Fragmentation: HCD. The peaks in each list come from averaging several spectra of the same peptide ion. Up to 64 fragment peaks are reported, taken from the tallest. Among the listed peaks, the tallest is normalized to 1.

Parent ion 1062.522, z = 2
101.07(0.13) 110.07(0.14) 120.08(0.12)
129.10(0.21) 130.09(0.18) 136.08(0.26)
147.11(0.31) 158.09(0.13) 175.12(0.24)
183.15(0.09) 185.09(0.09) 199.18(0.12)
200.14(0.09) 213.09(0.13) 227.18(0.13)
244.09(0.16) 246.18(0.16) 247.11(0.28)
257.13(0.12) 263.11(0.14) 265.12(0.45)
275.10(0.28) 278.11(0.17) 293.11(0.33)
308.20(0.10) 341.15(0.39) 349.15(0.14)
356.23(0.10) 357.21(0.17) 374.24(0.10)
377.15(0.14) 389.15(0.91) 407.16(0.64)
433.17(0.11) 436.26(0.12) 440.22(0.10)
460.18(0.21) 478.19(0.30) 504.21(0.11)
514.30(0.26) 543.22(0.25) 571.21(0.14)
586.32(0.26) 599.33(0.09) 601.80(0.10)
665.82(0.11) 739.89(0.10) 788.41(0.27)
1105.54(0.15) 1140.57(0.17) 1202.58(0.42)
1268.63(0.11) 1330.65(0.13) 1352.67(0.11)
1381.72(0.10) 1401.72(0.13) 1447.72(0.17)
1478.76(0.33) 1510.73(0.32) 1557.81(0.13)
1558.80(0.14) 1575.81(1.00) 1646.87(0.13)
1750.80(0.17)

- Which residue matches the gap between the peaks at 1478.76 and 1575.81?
  Subtraction gives 97.05, which matches the residue mass of proline (P) (97.05).

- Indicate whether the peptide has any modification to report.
  Yes. To be listed: a sodium ion in place of a proton on D17.

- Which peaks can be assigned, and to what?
  147.11: y1+
246.18: y2+
374.24: y3+
1140.57: y11+
1268.63: y12+
1381.72: y13+
1478.76: y14+
739.89: y14++
1575.81: y15+
788.41: y15++
293.11: b2+
407.16: b3+
478.19: b4+
1750.80: b17+
129.10: y1-H2O+
130.09: y1-NH3+
356.23: y3-H2O+
357.21: y3-NH3+
1557.81: y15-H2O+
1558.80: y15-NH3+
275.10: b2-H2O+
389.15: b3-H2O+
460.18: b4-H2O+
265.12: a2+
257.13: int(NAA)
278.11: int(YN)
308.20: int(PPL)
349.15: int(YNA)
436.26: int(PPLQ)
101.07: Imm-Q
120.08: Imm-F
136.08: Imm-Y

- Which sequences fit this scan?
  EYNAAPPLQGFGISAPDQVK with a sodium ion in place of a proton (+21.982 Da) (unlocalised)
Confidence in the match: 99%

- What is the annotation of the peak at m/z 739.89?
  The peak at m/z 739.89 is y14++: the last 14 residues (PLQGFGISAPDQVK), charge 2+.

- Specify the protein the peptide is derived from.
  Tryptophan synthase alpha chain (trpA, P0A877), residues 202 to 221.